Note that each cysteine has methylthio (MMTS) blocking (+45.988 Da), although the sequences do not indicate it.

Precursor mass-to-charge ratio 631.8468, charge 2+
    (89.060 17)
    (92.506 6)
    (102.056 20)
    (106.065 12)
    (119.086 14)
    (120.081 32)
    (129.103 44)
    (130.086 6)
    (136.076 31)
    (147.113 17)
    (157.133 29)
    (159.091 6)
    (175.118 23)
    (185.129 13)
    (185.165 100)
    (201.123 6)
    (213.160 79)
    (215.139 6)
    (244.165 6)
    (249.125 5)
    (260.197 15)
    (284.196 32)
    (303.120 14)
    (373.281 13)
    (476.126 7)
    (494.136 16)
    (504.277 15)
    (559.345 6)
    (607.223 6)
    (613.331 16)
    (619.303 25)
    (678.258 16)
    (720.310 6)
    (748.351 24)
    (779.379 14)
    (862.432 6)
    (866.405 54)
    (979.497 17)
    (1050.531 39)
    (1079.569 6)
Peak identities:
  147.113 y1 +K
  260.197 y2 +L
  373.281 y3 +I
  559.345 y5 +AD
  779.379 y7 +CA
  866.405 y8 +S
  979.497 y9 +I
  1050.531 y10 +A
  213.160 b2 +IV
  284.196 b3 +A
  129.103 y1-H2O
  130.086 y1-NH3
  185.165 a2
  157.133 int(AI-CO)
  185.129 int(AI)
  201.123 int(IS)
Sequence: IVAISCAADILK, probability 0.99
Calculated monoisotopic mass: 1261.6774 Da; Share of listed intensity explained: 59%; Bonds covered: 8 of 11; Precursor neutral mass: 1261.679 Da; Residues whose order the peaks leave open: I1-V2, C6-A7, A8-D9

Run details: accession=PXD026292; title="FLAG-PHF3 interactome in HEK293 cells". Origin (species): Homo sapiens. Sample details: strain: HEK293T; material: cells (anti-FLAG immunoprecipitate); treatment: empty vector control; time: 48 h after transfection; extract: glycine eluate, trypsin digest. Enzymatic digestion was performed using trypsin. Precursors were fragmented using HCD; instrument: Q Exactive.